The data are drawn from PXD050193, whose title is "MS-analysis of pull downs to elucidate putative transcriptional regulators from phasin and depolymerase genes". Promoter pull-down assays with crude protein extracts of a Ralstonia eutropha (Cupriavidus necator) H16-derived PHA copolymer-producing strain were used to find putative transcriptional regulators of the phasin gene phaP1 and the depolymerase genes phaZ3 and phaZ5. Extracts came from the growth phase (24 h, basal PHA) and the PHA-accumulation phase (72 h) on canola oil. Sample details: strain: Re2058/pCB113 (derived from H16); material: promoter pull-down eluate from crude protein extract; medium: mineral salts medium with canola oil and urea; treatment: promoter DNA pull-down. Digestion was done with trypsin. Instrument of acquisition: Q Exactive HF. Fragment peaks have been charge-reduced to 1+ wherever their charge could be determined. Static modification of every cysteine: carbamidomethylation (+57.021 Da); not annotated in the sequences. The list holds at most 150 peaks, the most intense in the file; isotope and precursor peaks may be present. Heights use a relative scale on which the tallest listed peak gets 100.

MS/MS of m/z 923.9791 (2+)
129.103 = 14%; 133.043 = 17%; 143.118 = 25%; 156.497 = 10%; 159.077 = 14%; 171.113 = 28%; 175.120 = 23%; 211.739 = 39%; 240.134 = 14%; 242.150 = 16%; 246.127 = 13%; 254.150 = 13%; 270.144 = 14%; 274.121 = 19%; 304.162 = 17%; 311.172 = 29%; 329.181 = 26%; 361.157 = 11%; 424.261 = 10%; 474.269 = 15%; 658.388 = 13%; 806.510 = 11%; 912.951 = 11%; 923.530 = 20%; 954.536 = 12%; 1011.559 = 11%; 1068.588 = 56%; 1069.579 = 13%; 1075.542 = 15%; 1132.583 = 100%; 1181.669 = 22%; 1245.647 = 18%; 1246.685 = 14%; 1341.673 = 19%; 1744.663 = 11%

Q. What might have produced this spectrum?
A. GLASLCIGGGM(ox)GVALAVER
Chance of being right: 99%

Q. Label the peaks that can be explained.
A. 133.043 [C(cam) immonium], 143.118 [a2], 159.077 [int. AS], 171.113 [b2], 175.120 [y1], 242.150 [b3], 246.127 [int. LC-CO], 274.121 [int. LC], 304.162 [y2], 311.172 [b4-H2O], 329.181 [b4], 361.157 [int. SLC], 424.261 [b5-H2O], 474.269 [y4], 658.388 [y6], 954.536 [y10-CH4SO], 1011.559 [y11-CH4SO], 1068.588 [y12-CH4SO], 1132.583 [y12], 1181.669 [y13-CH4SO], 1245.647 [y13]

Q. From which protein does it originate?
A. Acetyl-CoA acetyltransferase (phaA, P14611), residues 374 to 392.

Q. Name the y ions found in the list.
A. y1, y2, y4, y6, y12 and y13.

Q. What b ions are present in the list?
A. b2, b3 and b4.

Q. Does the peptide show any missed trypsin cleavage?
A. No, none.